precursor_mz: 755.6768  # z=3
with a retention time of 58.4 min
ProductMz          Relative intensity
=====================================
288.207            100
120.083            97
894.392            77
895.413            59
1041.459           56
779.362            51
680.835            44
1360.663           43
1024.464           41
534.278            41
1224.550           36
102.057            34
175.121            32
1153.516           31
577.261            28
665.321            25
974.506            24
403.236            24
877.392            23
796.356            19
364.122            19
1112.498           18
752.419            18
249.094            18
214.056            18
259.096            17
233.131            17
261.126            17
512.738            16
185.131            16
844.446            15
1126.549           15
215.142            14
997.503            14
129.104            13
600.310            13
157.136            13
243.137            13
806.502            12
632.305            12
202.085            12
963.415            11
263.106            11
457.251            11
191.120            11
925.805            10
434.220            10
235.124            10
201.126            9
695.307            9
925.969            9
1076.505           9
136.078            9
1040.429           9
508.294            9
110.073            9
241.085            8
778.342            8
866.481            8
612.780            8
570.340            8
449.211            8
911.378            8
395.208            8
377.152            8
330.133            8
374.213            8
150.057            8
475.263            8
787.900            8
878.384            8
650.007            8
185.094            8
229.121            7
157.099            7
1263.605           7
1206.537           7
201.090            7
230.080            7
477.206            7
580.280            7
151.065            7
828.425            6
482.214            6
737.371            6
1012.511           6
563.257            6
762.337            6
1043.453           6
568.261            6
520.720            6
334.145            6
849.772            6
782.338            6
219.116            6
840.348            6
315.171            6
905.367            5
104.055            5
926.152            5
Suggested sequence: LAEEHDTVEEAFDNMMDIR
ID confidence: 99%
Could also be: -
Elemental formula: C94H145N25O36S2
Error: +15.9 ppm
Protein match: ATP synthase subunit delta (atpH, A0AAW9K4M0)
Protein's organism: Carnobacterium maltaromaticum
Residues the ladder does not order: L1-A2, E3-H5, V8-E9
Ions assigned:
175.121: y1
288.207: y2
403.236: y3
534.278: y4
665.321: y5
779.362: y6
894.392: y7
1041.459: y8
1112.498: y9
185.131: b2
580.280: b5
695.307: b6
796.356: b7
1024.464: b9
512.738: b9(2+)
1153.516: b10
577.261: b10(2+)
1224.550: b11
612.780: b11(2+)
762.337: y6-NH3
778.342: b7-H2O
568.261: b10-H2O(2+)
1206.537: b11-H2O
157.136: a2
191.120: AF-CO internal
201.090: AE internal
201.126: TV internal
202.085: DN-CO internal
219.116: AF internal
229.121: VE internal
230.080: DN internal
241.085: EE-H2O internal
259.096: EE internal
263.106: FD internal
330.133: AEE internal
334.145: AFD internal
377.152: FDN internal
477.206: EEAF internal
102.057: imm. E
104.055: imm. M
110.073: imm. H
120.083: imm. F

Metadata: Experimental condition: material: bacterial cells; medium: meat simulation medium; time: exponential growth phase. enzyme=trypsin. Instrument = Q Exactive HF-X; fragmentation = HCD.